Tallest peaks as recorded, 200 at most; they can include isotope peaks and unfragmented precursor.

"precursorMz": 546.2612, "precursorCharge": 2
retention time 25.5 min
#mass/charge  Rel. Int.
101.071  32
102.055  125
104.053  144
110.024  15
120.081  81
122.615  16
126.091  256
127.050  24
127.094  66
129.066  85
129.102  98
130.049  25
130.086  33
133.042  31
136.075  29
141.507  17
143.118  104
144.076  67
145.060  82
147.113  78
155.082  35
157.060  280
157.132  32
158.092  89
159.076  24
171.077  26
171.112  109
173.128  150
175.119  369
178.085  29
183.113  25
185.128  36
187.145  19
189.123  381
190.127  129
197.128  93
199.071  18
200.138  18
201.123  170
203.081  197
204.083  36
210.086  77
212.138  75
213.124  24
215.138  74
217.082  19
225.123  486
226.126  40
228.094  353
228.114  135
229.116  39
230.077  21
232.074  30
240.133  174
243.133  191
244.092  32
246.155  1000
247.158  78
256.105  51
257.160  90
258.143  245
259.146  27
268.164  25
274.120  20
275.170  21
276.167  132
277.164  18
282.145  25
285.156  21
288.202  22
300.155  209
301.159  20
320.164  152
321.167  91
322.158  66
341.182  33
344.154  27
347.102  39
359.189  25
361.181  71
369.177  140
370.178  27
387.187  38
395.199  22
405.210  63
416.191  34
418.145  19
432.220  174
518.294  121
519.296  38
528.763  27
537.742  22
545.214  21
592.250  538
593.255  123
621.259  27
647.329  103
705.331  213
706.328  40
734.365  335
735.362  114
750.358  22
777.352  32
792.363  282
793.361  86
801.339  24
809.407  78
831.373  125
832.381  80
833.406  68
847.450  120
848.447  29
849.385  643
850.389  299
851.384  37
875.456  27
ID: [+42.0106]-SIGSLC[+57.0215]ADAR
Est. probability: 0.99
Could also be: none found
PTMs: acetylation on the N-terminus and carbamidomethylation on C6; Mass error: +0.1 ppm; Bonds covered: 9 of 9; Source protein: Myelin proteolipid protein (PLP1, P60201); Organism: Homo sapiens
Marked peaks: a1 = 102.06; GS-H2O internal = 127.05; b1 = 130.05; imm. C(cam) = 133.04; IG-CO internal = 143.12; GS internal = 145.06; y1-NH3 = 158.09; IG internal = 171.11; SL-CO internal = 173.13; y1 = 175.12; SL-H2O internal = 183.11; SL internal = 201.12; a2 = 215.14; b2-H2O = 225.12; b2-H2O M+1 = 226.13; C[+57.0215]A internal = 232.07; IGS-H2O internal = 240.13; b2 = 243.13; y2 = 246.16; y2 M+1 = 247.16; IGS internal = 258.14; IGS internal M+1 = 259.15; LC[+57.0215] internal = 274.12; b3-H2O = 282.15; b3 = 300.16; b3 M+1 = 301.16; y3-NH3 = 344.15; C[+57.0215]AD internal = 347.10; a4 = 359.19; y3 = 361.18; b4-H2O = 369.18; b4-H2O M+1 = 370.18; b4 = 387.19; y8-H2O++ = 416.19; y4 = 432.22; precursor-NH3++ = 537.74; y5 = 592.25; y5 M+1 = 593.26; y6 = 705.33; y7 = 792.36; y7 M+1 = 793.36; y8-H2O = 831.37; y8-H2O M+1 = 832.38; y8 = 849.39; y8 M+1 = 850.39

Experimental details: In terms of species, the sample is from Homo sapiens. Sample details: run type: fraction series; material: post-mortem brain tissue; clinical group: dementia; fraction: ERLIC fraction 11. Tandem mass spectra were obtained by HCD.